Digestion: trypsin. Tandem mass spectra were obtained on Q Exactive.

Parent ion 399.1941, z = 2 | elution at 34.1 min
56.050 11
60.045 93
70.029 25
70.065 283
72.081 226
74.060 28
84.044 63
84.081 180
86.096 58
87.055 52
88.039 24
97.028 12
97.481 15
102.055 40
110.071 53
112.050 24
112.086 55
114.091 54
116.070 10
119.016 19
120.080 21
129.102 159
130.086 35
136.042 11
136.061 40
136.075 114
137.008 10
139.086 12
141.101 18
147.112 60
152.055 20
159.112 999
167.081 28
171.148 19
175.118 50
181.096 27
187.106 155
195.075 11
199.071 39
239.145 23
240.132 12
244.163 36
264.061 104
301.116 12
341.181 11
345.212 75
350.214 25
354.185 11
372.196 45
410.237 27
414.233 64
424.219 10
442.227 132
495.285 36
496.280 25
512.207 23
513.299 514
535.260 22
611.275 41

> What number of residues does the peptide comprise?
7 residues long.

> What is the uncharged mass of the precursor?
M = (m/z − 1.00728) × 2 = 796.374 Da.

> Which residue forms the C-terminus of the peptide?
Lysine (K).

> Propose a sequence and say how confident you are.
SVVS(+79.97)PTK [98%]

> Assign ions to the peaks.
60.045 -> a1, 70.065 -> immonium P, 72.081 -> immonium V, 74.060 -> immonium T, 84.081 -> immonium K-NH3, 129.102 -> y1-H2O, 130.086 -> y1-NH3, 147.112 -> y1, 159.112 -> a2, 187.106 -> b2, 345.212 -> y3, 414.233 -> y4-H3PO4, 512.207 -> y4, 513.299 -> y5-H3PO4, 611.275 -> y5

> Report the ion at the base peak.
m/z 159.112 is labelled a2, which refers to the first 2 residues (SV), charge 1+, minus CO.